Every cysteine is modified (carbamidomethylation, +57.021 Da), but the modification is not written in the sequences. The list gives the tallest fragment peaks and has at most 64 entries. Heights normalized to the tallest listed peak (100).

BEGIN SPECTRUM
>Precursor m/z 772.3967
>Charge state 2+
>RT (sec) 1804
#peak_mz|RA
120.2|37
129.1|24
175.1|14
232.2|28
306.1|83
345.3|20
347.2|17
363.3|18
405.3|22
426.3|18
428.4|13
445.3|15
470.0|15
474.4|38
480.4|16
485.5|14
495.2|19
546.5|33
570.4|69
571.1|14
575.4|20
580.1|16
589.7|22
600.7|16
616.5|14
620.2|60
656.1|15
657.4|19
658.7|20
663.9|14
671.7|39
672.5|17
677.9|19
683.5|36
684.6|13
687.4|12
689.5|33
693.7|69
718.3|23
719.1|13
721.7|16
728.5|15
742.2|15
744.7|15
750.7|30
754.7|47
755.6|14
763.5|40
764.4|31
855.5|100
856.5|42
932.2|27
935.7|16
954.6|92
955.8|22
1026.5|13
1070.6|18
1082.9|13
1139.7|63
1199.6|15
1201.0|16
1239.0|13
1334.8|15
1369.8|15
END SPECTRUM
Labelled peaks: 175.1 [y1], 232.2 [y2], 345.3 [y3], 474.4 [y4], 718.3 [y6], 855.5 [y7], 428.4 [y7++], 954.6 [y8], 1082.9 [y9], 1139.7 [y10], 570.4 [y10++], 1239.0 [y11], 620.2 [y11++], 693.7 [y12++], 306.1 [b3], 405.3 [b4], 689.5 [b7], 1070.6 [b10], 1199.6 [b11], 1369.8 [b13], 763.5 [parent-H2O++], 120.2 [imm F], 719.1 [y6 iso1], 856.5 [y7 iso1], 955.8 [y8 iso1]
First choice: TGFVGKVHEDELGR - confident
Modified residues: none
Elemental formula: C67H106N20O22
Matched intensity: 56%
Backbone bonds with an ion: 11 of 13
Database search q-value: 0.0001
Protein match: Adenosine kinase (BK022_13395, A0A1S1P509)
Protein positions: 76-89
Observed mass: 1542.779 Da

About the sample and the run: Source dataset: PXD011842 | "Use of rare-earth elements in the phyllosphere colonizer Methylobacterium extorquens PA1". Sample species: Methylorubrum extorquens PA1. Experimental condition: strain: PA1; material: bacterial cells. The proteins underwent trypsin digestion. Recorded with HCD fragmentation (instrument: Orbitrap Fusion). The fragment scans are low resolution (about ±0.5 m/z).